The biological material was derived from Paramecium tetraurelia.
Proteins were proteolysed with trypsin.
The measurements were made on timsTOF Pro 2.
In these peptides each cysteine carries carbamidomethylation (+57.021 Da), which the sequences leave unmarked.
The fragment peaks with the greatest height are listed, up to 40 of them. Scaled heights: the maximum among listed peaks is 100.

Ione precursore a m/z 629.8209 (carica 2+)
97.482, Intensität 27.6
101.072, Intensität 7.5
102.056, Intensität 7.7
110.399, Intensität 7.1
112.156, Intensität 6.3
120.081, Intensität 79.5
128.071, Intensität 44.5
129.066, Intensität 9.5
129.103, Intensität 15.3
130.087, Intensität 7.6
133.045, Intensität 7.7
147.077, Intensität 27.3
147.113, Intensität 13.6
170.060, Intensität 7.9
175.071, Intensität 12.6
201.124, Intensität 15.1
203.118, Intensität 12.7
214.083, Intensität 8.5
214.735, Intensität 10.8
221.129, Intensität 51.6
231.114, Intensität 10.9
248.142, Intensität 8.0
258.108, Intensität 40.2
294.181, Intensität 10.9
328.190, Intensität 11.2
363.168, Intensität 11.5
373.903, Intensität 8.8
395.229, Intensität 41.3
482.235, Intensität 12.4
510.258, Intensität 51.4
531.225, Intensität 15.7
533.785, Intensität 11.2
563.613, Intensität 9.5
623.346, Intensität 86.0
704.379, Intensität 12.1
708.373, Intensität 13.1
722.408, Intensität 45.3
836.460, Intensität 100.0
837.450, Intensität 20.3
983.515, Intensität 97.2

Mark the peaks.
120.081 [imm(F)], 129.103 [y1-H2O], 130.087 [y1-NH3], 147.077 [a2], 147.113 [y1], 175.071 [b2], 258.108 [b3-H2O], 294.181 [y2], 363.168 [internal-TFN], 395.229 [y3], 510.258 [y4], 533.785 [y9-H2O(2+)], 623.346 [y5], 722.408 [y6], 836.460 [y7], 983.515 [y8]

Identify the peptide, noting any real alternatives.
1) SSTFNVLDTFK (high)

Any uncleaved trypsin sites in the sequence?
The peptide contains none.